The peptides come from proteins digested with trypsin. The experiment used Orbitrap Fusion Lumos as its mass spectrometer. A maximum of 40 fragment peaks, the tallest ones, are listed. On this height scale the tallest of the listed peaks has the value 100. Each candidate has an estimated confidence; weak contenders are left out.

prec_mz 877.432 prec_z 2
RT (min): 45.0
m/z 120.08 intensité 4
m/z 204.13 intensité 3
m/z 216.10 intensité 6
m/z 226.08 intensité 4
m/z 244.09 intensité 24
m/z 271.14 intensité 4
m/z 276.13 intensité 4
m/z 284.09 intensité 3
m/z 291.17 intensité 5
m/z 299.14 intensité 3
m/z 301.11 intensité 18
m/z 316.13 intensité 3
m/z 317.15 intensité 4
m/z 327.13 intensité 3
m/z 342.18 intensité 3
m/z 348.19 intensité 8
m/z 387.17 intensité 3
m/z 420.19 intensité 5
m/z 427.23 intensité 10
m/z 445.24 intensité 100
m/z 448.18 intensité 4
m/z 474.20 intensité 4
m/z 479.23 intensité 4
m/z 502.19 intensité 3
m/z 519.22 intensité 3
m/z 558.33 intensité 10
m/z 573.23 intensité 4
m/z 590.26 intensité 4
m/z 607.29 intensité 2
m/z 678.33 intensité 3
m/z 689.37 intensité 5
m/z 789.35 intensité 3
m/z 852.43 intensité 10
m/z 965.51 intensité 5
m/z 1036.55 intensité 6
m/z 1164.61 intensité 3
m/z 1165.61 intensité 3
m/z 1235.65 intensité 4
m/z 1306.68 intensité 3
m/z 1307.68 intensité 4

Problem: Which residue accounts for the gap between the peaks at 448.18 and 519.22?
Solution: It works out to 71.04, which fits alanine (A) (residue mass 71.04).

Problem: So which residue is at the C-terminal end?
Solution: Lysine [K].

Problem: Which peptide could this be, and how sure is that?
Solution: NEGFAAQAIYMIPGSGK
Reliability: 0.99

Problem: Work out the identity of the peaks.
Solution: Imm-F (120.08); y2 (204.13); a2 (216.10); b2-H2O (226.08); b2 (244.09); int AAQ (271.14); int GFA (276.13); b3-NH3 (284.09); y3 (291.17); int PGSG (299.14); b3 (301.11); int AAQA (342.18); y4 (348.19); a4 (420.19); y5-H2O (427.23); y5 (445.24); b4 (448.18); int AIYM (479.23); b5-NH3 (502.19); b5 (519.22); y6 (558.33); b6-NH3 (573.23); b6 (590.26); y7 (689.37); b8 (789.35); y8 (852.43); y9 (965.51); y10 (1036.55); y11 (1164.61); y11 13C (1165.61); y12 (1235.65); y13 (1306.68); y13 13C (1307.68)

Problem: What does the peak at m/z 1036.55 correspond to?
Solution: m/z 1036.55: y10, the last 10 residues (AIYMIPGSGK), charge 1+.